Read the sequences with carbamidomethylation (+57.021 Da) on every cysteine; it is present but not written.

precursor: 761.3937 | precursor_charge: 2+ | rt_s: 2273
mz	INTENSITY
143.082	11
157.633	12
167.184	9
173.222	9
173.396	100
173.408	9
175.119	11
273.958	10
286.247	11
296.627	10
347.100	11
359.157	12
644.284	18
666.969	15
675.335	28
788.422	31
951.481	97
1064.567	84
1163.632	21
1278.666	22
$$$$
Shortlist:
1) AATDVLYLEELER (confidence 99%)
Mods: none | Molecular formula: C67H108N16O24 | Monoisotopic mass: 1520.7722 Da | Precursor error: +0.4 ppm | Matched intensity: 60% | Bond coverage: 8 of 12 | Source protein: Ribonuclease D (rnd, A0A0D8FRB8) | Location: 190-202 | Organism: Ferrimicrobium acidiphilum | Observed mass: 1520.773 Da | Peptide ends: one end was not made by the enzyme
Matched peaks: y7 at 951.48 | y8 at 1064.57 | y6 at 788.42 | y5 at 675.34 | y10 at 1278.67 | y9 at 1163.63 | b4 at 359.16 | b2 at 143.08 | y1 at 175.12

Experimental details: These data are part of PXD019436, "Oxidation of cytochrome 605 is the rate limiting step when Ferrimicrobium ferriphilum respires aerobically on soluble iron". This one is from Ferrimicrobium acidiphilum DSM 19497. Protein cleavage by trypsin. Measured on Orbitrap Fusion (HCD).